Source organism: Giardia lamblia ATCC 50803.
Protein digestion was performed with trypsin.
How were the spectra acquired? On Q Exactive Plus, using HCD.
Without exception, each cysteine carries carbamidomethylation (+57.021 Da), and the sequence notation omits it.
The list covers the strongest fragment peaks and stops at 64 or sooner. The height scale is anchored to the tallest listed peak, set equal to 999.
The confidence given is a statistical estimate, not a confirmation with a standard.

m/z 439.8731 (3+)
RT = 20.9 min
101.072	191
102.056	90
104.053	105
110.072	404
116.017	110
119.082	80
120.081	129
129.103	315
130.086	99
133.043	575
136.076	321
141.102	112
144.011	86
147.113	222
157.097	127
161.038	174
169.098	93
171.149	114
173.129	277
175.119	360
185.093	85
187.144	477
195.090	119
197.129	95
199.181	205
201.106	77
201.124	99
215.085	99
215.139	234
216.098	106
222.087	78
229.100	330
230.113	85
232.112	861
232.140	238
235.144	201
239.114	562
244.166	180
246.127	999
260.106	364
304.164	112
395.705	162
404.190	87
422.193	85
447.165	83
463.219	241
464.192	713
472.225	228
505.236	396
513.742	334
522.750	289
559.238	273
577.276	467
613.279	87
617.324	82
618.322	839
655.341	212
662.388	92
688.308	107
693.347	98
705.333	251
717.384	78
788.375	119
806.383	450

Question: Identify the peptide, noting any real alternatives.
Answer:
1) CITHTQICER (very strong)

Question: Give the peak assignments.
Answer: 175.119 y1 +R, 304.164 y2 +E, 464.192 y3 +C, 577.276 y4 +I, 705.333 y5 +Q, 806.383 y6 +T, 472.225 y7++ +H, 522.750 y8++ +T, 613.279 b5, 447.165 y3-NH3, 688.308 y5-NH3, 788.375 y6-H2O, 463.219 y7-H2O++, 513.742 y8-H2O++, 133.043 a1, 246.127 a2, 101.072 Q immonium, 102.056 E immonium, 110.072 H immonium

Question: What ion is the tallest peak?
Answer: The peak at m/z 246.127 is a2: the first 2 residues (CI), charge 1+, minus CO.

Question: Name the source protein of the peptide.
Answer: 40S ribosomal protein S25 (GL50803_0013268, A8B8H7, Giardia intestinalis), residues 39 to 48.

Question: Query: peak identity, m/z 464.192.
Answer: The ion y3 accounts for m/z 464.192: the last 3 residues (CER), charge 1+.